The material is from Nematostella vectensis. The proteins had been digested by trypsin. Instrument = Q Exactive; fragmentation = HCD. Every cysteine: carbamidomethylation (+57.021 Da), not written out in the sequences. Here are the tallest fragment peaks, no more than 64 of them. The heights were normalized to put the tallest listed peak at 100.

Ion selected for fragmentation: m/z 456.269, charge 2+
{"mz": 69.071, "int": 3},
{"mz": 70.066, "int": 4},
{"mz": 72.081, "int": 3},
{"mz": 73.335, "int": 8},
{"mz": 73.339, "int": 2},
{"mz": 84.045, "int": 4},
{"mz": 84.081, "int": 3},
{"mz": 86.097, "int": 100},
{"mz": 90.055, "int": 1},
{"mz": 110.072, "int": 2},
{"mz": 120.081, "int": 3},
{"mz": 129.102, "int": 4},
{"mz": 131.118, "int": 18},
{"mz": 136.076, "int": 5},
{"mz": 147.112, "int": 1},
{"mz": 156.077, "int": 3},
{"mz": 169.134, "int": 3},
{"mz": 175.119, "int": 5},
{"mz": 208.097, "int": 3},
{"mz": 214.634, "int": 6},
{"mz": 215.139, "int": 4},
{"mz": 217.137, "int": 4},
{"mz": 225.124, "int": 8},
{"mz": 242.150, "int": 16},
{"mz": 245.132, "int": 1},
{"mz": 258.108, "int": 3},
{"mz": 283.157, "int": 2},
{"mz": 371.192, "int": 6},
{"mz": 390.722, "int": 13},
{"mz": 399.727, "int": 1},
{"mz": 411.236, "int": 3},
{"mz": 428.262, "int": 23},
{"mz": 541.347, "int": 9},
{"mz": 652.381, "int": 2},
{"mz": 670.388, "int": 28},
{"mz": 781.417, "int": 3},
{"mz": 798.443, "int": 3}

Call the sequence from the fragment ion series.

With a charge of 2+, the precursor at m/z 456.269 amounts to 910.523 Da as a neutral molecule.

Stepping through the y ions from the C-terminus, beginning from water plus a proton (19.018):
y1 175.119: +156.101 = R
y? 428.262: +253.143 = tentatively P + R, order unknown
y? 541.347: +113.085 = L/I
y? 670.388: +129.041 = E
y? 798.443: +128.055 = Q
MH+ exceeds the last y ion by 113.09, corresponding to L/I

b series from the N-terminal end, starting value H+ (1.007):
b2 242.150: +241.143 = tentatively L/I + Q, order unknown
b3 371.192: +129.042 = E

These singly charged ions give only part of the sequence: LQEL<253.143>R. Any L could be I.

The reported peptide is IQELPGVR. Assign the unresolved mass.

PGV weighs 253.143, for the gap of 253.143.
Its calculated mass is 910.524 Da, and the precursor gives 910.523.

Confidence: 0.99
Identified fragments: y1 (175.119) | y4 (428.262) | y4²⁺ (214.634) | y5 (541.347) | y6 (670.388) | y7 (798.443) | y7²⁺ (399.727) | b2 (242.150) | b3 (371.192) | y4-NH3 (411.236) | y6-H2O (652.381) | y7-NH3 (781.417) | y7-H2O²⁺ (390.722) | b2-NH3 (225.124) | QE internal (258.108) | imm. P (70.066) | imm. V (72.081) | imm. E-H2O (84.045) | imm. L/I (86.097)